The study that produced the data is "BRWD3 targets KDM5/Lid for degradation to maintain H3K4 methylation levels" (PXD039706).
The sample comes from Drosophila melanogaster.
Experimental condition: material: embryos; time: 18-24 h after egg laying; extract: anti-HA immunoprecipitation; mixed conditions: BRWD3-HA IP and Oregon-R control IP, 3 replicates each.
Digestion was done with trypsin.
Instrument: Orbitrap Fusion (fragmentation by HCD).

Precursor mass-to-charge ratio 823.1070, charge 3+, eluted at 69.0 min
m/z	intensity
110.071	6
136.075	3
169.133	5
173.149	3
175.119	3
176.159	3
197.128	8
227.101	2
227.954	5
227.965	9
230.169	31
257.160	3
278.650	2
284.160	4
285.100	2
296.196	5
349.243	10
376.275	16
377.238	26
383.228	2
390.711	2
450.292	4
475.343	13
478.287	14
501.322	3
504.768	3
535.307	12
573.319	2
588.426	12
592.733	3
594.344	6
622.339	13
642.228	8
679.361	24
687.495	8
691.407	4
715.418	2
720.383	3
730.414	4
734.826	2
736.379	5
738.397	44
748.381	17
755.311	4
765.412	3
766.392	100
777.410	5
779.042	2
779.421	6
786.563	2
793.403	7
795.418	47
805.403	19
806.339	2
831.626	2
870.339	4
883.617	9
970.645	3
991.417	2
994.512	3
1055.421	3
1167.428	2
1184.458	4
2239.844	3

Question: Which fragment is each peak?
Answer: 376.275 [y1+ +K(+229.16)] | 475.343 [y2+ +V] | 588.426 [y3+ +L] | 687.495 [y4+ +V] | 786.563 [y5+ +V] | 883.617 [y6+ +P] | 970.645 [y7+ +S] | 285.100 [b2+ +HM(+15.99)] | 642.228 [b6+] | 755.311 [b7+ +I] | 870.339 [b8+ +D] | 1055.421 [b10+ +GQ] | 1184.458 [b11+ +E] | 592.733 [b11++] | 806.339 [b8-CH4SO+] | 991.417 [b10-CH4SO+] | 1167.428 [b11-NH3+] | 110.071 [immonium H] | 230.169 [tag ion]

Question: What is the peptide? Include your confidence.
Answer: HM(+15.99)DGGQIDGQEITVSPVVLVK(+229.16), probability 90% or H(+15.99)MDGGQIDGQEITVSPVVLVK(+229.16), probability 5%

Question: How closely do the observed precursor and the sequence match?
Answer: We calculate m/z 823.1070, so the error is 0.0 ppm.

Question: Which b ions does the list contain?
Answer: b2, b6, b7, b8, b10 and b11.

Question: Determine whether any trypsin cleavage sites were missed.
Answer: There are none.